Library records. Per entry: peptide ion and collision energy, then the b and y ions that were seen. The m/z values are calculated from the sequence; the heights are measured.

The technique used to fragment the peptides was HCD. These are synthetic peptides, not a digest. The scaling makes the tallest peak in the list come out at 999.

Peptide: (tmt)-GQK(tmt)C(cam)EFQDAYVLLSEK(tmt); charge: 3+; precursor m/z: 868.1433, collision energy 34
BEGIN PEAKS
287.192[20] (b1)
376.276[250] (y1)
386.758[20] (b3(2+))
415.250[20] (b2)
466.773[30] (b4(2+))
505.318[150] (y2)
531.294[160] (b5(2+))
592.350[559] (y3)
604.829[100] (b6(2+))
668.858[170] (b7(2+))
705.434[410] (y4)
726.371[999] (b8(2+))
761.890[669] (b9(2+))
772.508[10] (b3)
818.518[400] (y5)
843.422[709] (b10(2+))
892.956[470] (b11(2+))
917.587[170] (y6)
949.498[210] (b12(2+))
1006.040[50] (b13(2+))
1049.556[10] (b14(2+))
1061.581[10] (b5)
1080.650[60] (y7)
1151.687[60] (y8)
1266.714[30] (y9)
END PEAKS

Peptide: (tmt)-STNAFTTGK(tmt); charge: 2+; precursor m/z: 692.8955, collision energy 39
BEGIN PEAKS
317.202[140] (b1)
376.276[999] (y1)
418.250[70] (b2)
433.297[140] (y2)
532.293[160] (b3)
534.345[140] (y3)
603.330[190] (b4)
635.393[190] (y4)
750.398[160] (b5)
782.461[130] (y5)
851.446[100] (b6)
853.498[70] (y6)
952.494[40] (b7)
967.541[50] (y7)
1068.589[50] (y8)
END PEAKS

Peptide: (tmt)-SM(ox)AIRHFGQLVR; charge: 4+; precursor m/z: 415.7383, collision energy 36
BEGIN PEAKS
175.119[999] (y1)
194.139[11] (y3(2+))
258.169[32] (y4(2+))
274.187[683] (y2)
314.511[84] (b6(3+))
317.202[452] (b1)
363.534[11] (b7(3+))
382.541[32] (b8(3+))
387.271[852] (y3)
402.734[799] (b5(2+))
428.743[42] (y7(2+))
464.238[158] (b2)
471.263[799] (b6(2+))
506.794[116] (y8(2+))
515.330[368] (y4)
535.275[147] (b3)
544.797[53] (b7(2+))
563.336[116] (y9(2+))
572.352[747] (y5)
598.854[84] (y10(2+))
637.337[63] (b9(2+))
648.359[84] (b4)
719.420[126] (y6)
804.460[116] (b5)
856.479[53] (y7)
END PEAKS